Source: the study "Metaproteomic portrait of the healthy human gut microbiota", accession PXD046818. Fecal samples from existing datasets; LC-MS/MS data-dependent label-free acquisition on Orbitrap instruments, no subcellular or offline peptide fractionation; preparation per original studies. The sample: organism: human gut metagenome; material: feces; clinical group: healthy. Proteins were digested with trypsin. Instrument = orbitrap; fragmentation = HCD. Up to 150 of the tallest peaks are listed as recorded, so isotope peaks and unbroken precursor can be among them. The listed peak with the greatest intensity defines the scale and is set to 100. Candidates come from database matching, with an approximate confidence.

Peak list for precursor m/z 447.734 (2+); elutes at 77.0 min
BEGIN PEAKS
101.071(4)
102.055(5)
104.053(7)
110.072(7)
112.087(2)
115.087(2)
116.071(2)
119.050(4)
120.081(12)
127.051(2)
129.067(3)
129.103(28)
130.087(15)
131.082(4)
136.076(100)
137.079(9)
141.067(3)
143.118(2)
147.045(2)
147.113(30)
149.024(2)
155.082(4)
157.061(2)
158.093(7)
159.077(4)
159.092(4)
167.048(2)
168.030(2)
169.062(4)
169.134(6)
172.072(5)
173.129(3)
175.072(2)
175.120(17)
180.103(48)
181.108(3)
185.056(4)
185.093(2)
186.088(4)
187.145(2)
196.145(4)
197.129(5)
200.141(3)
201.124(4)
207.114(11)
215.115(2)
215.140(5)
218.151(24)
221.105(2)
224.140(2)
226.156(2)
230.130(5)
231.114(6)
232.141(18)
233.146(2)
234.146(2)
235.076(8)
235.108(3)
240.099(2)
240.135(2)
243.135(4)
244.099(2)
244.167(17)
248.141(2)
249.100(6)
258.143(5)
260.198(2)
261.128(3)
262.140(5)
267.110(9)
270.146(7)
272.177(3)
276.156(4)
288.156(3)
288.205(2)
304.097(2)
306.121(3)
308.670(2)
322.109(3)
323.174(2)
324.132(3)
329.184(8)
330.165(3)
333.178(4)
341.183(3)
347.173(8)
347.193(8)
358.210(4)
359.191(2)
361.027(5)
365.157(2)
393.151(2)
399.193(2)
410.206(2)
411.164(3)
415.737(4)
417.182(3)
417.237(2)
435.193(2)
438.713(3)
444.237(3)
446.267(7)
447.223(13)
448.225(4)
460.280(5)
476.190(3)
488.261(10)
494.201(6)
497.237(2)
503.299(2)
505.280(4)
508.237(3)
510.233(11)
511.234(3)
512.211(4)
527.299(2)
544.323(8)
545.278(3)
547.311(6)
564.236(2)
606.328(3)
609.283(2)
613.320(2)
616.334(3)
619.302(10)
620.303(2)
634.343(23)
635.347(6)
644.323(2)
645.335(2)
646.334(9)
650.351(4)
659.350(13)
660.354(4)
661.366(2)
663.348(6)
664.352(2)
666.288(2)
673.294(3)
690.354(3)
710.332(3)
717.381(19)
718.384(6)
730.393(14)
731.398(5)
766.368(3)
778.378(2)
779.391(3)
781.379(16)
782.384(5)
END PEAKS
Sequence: IM[Oxidation]SSLEAK (confidence 99%)
PTMs: oxidation on M2
Molecular formula: C37H67N9O14S
Theoretical neutral mass: 893.4528 Da
Share of listed intensity explained: 28%
Cleavages seen: 7 of 7
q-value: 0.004
Neutral mass: 893.453 Da
Order not shown by the fragments: none
What each peak is:
147.11  y1
129.10  y1-H2O
218.15  y2
634.34  y6
717.38  y7-CH4SO
781.38  y7
130.09  y1-NH3
347.19  y3
329.18  y3-H2O
270.15  internal SSL-H2O
104.05  imm M
635.35  y6 iso1
547.31  y5
718.38  y7-CH4SO iso1
782.38  y7 iso1
460.28  y4
102.06  imm E
197.13  b2-CH4SO
415.74  parent-CH4SO²⁺
201.12  y2-NH3
288.16  internal SSL
261.13  b2
616.33  y6-H2O
200.14  y2-H2O
322.11  internal M[Oxidation]SS
330.17  y3-NH3
417.18  b4-H2O
304.10  internal M[Oxidation]SS-H2O
435.19  b4
613.32  b6-CH4SO
308.67  y6-H2O²⁺